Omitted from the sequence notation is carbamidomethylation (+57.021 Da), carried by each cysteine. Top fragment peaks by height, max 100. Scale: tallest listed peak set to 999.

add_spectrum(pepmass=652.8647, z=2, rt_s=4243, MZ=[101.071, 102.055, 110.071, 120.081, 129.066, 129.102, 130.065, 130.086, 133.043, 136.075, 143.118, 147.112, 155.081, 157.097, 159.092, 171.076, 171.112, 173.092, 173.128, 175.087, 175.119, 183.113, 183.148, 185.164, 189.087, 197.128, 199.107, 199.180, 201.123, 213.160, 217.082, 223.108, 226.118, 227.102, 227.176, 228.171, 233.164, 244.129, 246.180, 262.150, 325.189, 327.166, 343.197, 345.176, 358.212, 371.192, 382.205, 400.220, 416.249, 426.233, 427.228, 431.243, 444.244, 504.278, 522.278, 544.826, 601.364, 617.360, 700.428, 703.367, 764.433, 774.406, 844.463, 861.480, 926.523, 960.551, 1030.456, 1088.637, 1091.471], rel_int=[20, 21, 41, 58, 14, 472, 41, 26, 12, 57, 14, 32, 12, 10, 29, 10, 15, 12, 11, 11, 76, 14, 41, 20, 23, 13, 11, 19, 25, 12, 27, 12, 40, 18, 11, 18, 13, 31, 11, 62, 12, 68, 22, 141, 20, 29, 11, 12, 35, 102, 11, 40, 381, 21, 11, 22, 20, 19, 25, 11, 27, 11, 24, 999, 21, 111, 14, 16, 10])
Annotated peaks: 175.119 = y1, 262.150 = y2, 504.278 = y4, 617.360 = y5, 764.433 = y6, 861.480 = y7, 431.243 = y7²⁺, 960.551 = y8, 1088.637 = y9, 544.826 = y9²⁺, 217.082 = b2, 345.176 = b3, 444.244 = b4, 327.166 = b3-H2O, 426.233 = b4-H2O, 189.087 = a2, 416.249 = a4, 197.128 = internal-VP, 199.180 = internal-LL-CO, 227.176 = internal-LL, 228.171 = internal-KV, 244.129 = internal-DK, 343.197 = internal-DKV, 358.212 = internal-PFL, 102.055 = immonium E, 120.081 = immonium F
Hits:
- TDKVPFLLESR: 99%
Mods: none
Theoretical neutral mass: 1303.7136 Da
Precursor mass error: +1.0 ppm
Intensity explained: 65%
Bonds covered: 8 of 10
Source protein: DJ-1/PfpI domain-containing protein (AXG93_2841s1030, A0A176WR29)
Position in protein: 174-184
Observed mass: 1303.715 Da
Residues whose order the peaks leave open: T1-D2, L8-E9

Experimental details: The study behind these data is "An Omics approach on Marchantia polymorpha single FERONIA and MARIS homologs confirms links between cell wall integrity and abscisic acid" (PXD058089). The sample material stems from Marchantia polymorpha. The sample: run type: fraction series; material: thallus with rhizoids; pooled conditions: Tak-1, Tak-2, Mpfer-1, Mpmri-1; extract: strong cation exchange fractionation; fraction: SCX fraction 8. Digestion was done with trypsin. Fragmentation: HCD; instrument: Q Exactive Plus.